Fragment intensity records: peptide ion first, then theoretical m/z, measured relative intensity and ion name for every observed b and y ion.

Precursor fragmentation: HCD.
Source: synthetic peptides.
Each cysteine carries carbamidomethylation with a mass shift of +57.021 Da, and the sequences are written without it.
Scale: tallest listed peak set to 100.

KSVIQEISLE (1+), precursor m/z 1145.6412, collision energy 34
148.060	4	y1
216.134	13	b2
261.145	6	y2
315.203	19	b3
348.177	4	y3
428.287	38	b4
461.261	6	y4
556.345	39	b5
685.388	100	b6
718.362	9	y6
798.472	91	b7
885.504	57	b8
998.588	32	b9

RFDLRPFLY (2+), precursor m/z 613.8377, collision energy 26
182.081	7	y1
295.165	5	y2
304.177	7	b2
344.698	8	b5 2+
419.204	100	b3
466.759	4	b7 2+
523.301	22	b8 2+
539.286	12	y4
688.389	9	b5
695.388	1	y5
808.472	68	y6
923.499	4	y7
1070.567	5	y8

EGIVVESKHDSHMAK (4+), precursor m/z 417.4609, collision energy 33
147.113	100	y1
187.071	27	b2
218.150	38	y2
287.144	26	y5 2+
349.190	27	y3
413.187	47	y7 2+
423.540	15	y11 3+
440.218	9	b12 3+
477.235	24	y8 2+
486.249	17	y4
490.264	11	b9 2+
513.265	11	y14 3+
520.751	43	y9 2+
573.281	36	y5
585.272	74	y10 2+
634.806	55	y11 2+
684.340	8	y12 2+
688.308	28	y6
825.367	62	y7
1040.494	10	y9

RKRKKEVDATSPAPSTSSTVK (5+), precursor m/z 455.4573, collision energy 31
147.113	18	y1
233.170	2	b5 3+
246.181	9	y2
261.150	1	y5 2+
285.203	1	b2
309.207	2	b7 3+
311.674	1	y6 2+
347.229	7	y3
347.549	6	b8 3+
349.251	2	b5 2+
371.228	12	b9 3+
403.716	78	y8 2+
404.911	28	b10 3+
413.772	4	b6 2+
433.921	100	b11 3+
434.261	85	y4
463.306	4	b7 2+
466.272	13	b12 3+
489.951	9	b13 3+
520.820	30	b8 2+
521.293	29	y5
522.302	7	b14 3+
551.313	1	b15 3+
556.338	28	b9 2+
606.862	24	b10 2+
622.341	30	y6
650.378	58	b11 2+
709.373	46	y7
734.423	11	b13 2+
806.425	39	y8
877.463	1	y9

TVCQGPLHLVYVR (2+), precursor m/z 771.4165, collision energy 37
175.119	46	y1
201.123	28	b2
274.187	6	y2
393.735	20	y6 2+
437.251	28	y3
527.314	11	y9 2+
536.319	39	y4
649.403	42	y5
671.358	23	y11 2+
786.462	51	y6
899.546	7	y7
996.599	52	y8
1053.620	100	y9
1181.679	27	y10
1341.710	50	y11

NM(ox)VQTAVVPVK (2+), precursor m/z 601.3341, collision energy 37
147.113	24	y1
246.181	10	y2
262.086	66	b2
343.234	100	y3
361.154	11	b3
442.302	20	y4
489.213	2	b4
541.371	4	y5
590.260	1	b5
612.408	6	y6
661.297	1	b6
713.456	11	y7
760.366	1	b7
841.514	8	y8
859.434	1	b8
940.583	7	y9

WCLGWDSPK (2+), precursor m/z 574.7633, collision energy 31
147.113	6	y1
244.166	38	y2
331.198	33	y3
345.166	1	y6 2+
347.117	39	b2
446.225	21	y4
460.201	4	b3
481.724	2	y8 2+
517.223	2	b4
632.304	12	y5
689.325	70	y6
703.302	1	b5
802.409	100	y7
818.329	1	b6
905.361	1	b7
962.440	56	y8

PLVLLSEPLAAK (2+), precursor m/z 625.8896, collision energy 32
147.113	7	y1
211.144	100	b2
218.150	7	y2
289.187	5	y3
310.213	56	b3
423.297	20	b4
499.324	35	y5
536.381	6	b5
628.366	6	y6
715.398	37	y7
752.455	2	b7
828.483	38	y8
941.567	42	y9
1040.635	41	y10
1153.719	9	y11

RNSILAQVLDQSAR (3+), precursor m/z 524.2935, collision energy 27
175.119	4	y1
231.127	1	y4 2+
236.137	3	b4 2+
246.156	5	y2
271.151	1	b2
288.640	3	y5 2+
292.679	14	b5 2+
328.198	44	b6 2+
333.188	13	y3
345.182	21	y6 2+
358.183	3	b3
392.227	33	b7 2+
394.717	9	y7 2+
441.761	30	b8 2+
458.746	4	y8 2+
461.247	30	y4
471.267	31	b4
494.265	1	y9 2+
498.303	2	b9 2+
550.807	1	y10 2+
555.817	1	b10 2+
576.274	97	y5
584.352	62	b5
655.389	35	b6
663.362	1	b12 2+
689.358	100	y6
783.447	71	b7
788.426	38	y7
882.516	26	b8
916.485	7	y8
987.522	3	y9
995.600	1	b9
1110.627	1	b10

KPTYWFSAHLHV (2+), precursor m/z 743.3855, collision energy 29
118.086	35	y1
226.155	51	b2
255.145	100	y2
368.229	14	y3
559.775	20	b9 2+
616.317	18	b10 2+
663.357	13	y6
676.345	21	b5
684.846	68	b11 2+
810.426	30	y7
823.414	15	b6
996.505	17	y8
1231.626	34	b10
1357.669	16	y11

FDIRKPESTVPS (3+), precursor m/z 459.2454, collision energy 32
106.050	5	y1
203.103	100	y2
263.103	13	b2
443.743	4	b7 2+
487.259	3	b8 2+
532.288	9	b4
537.783	14	b9 2+
587.317	11	b10 2+
660.383	9	b5
886.478	6	b7